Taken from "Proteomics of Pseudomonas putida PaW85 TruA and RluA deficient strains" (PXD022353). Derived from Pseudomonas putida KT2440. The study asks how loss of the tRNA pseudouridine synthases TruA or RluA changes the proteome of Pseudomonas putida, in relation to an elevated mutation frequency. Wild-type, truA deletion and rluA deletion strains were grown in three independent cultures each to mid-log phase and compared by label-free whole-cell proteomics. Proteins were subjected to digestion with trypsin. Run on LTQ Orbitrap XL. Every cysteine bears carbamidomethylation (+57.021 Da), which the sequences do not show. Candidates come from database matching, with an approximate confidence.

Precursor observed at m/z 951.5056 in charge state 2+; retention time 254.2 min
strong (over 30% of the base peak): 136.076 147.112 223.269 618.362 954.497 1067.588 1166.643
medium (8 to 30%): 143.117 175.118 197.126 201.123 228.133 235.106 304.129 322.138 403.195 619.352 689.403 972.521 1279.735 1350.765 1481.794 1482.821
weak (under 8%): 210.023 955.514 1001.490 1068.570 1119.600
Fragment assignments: 136.076 [immonium Y]; 147.112 [y(1)]; 201.123 [y(2)-17]; 235.106 [b(2)]; 304.129 [b(3)-18]; 322.138 [b(3)]; 403.195 [b(4)-18]; 954.497 [y(9)]; 1067.588 [y(10)]; 1166.643 [y(11)]; 1279.735 [y(12)]; 1350.765 [y(13)]; 1481.794 [y(14)]
Candidates, best first:
  AYSVMALVLHELATNAAK (0.90)
Modified residues: none
Formula: C85H140N22O25S
Error: -6.0 ppm
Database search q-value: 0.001
Species: Pseudomonas putida
Precursor neutral mass: 1900.997 Da
Order not fixed by the main ion series: A1-Y2, H10-A17